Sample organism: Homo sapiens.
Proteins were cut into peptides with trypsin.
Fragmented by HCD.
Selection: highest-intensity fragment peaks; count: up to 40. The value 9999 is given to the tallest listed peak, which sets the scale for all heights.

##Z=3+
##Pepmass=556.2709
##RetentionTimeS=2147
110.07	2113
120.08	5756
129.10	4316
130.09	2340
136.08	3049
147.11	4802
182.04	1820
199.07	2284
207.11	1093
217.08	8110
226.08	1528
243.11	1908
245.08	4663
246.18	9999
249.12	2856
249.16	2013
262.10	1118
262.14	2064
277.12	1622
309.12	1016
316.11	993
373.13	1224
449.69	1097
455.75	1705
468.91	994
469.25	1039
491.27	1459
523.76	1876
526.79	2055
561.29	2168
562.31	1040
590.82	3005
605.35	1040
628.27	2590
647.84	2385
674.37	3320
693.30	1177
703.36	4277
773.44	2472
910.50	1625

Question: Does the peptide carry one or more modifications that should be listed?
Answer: Yes, specifically deamidation on N1.

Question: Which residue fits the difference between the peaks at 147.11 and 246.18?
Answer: The difference is 99.07, which corresponds to valine (V), residue mass 99.07.

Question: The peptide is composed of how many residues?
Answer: Length: 16 residues.

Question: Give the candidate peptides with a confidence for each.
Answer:
  N[Deamidated]EQNGAAAHVIAEDVK - 98%

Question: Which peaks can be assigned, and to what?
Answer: H immonium = 110.07 | y(1)-H2O = 129.10 | y(1)-NH3 = 130.09 | y(1) = 147.11 | a(2) = 217.08 | int(QN) = 243.11 | b(2) = 245.08 | y(2) = 246.18 | int(AED) = 316.11 | b(3) = 373.13 | y(8)++ = 455.75 | y(9)++ = 491.27 | y(10)++ = 526.79 | y(5) = 561.29 | y(11)++ = 562.31 | y(12)++ = 590.82 | y(13)++ = 647.84 | y(6) = 674.37 | y(14)-NH3++ = 703.36 | y(7) = 773.44 | y(8) = 910.50

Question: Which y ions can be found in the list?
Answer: y1, y2, y5, y6, y7, y8, y9, y10, y11, y12 and y13.